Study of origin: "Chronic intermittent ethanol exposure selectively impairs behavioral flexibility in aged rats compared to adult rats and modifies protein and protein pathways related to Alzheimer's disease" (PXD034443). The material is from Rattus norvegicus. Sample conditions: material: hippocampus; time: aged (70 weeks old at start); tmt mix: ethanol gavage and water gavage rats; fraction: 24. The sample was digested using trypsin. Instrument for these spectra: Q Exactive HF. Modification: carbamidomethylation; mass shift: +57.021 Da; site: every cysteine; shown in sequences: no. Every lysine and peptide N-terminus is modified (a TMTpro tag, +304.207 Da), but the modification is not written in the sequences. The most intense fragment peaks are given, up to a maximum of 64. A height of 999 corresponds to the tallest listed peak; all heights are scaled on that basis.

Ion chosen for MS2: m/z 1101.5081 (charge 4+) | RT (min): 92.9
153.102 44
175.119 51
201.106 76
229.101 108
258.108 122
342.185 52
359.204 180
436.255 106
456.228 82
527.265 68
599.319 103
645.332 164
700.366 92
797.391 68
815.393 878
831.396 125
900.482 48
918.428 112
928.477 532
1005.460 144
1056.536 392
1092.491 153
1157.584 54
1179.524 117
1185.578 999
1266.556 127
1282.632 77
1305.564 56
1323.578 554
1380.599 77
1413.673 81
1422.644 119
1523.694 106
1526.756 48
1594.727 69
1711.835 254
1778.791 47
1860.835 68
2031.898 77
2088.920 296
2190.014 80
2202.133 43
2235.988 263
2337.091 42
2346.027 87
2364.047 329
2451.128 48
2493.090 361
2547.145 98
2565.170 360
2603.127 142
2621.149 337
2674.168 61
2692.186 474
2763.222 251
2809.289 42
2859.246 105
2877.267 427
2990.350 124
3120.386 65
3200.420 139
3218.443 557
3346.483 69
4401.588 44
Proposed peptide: unassigned